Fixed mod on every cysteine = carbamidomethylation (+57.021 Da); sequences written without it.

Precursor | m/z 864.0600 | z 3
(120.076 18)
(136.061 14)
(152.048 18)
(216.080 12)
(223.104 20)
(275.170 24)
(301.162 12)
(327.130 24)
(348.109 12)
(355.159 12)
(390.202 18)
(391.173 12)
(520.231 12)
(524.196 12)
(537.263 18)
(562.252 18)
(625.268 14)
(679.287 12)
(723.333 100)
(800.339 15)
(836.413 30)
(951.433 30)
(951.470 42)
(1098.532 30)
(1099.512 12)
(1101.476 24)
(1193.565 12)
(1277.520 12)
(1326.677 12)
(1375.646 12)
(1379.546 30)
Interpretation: GASGGYSVGYDSYDLFDLGEFDQK (highly likely)
Modified residues: none; Formula: C116H160N26O42; Matched intensity: 47%; Cleavages seen: 8 of 23; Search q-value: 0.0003; Protein: Cytoplasmic alpha-amylase (amyA, P26612); Location: 47-70; Taxon: Escherichia coli
Ions assigned: 275.170 -> y2, 390.202 -> y3, 537.263 -> y4, 723.333 -> y6, 836.413 -> y7, 951.433 -> y8, 1098.532 -> y9, 1379.546 -> b14, 520.231 -> y4-NH3, 1193.565 -> y10-H2O

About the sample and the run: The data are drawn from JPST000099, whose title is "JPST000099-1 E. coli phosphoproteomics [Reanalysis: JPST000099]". Source species: Escherichia coli. Recorded for this sample: extract: phosphopeptide enrichment. The digestion used trypsin. Measurements were performed with TripleTOF 5600 as the instrument.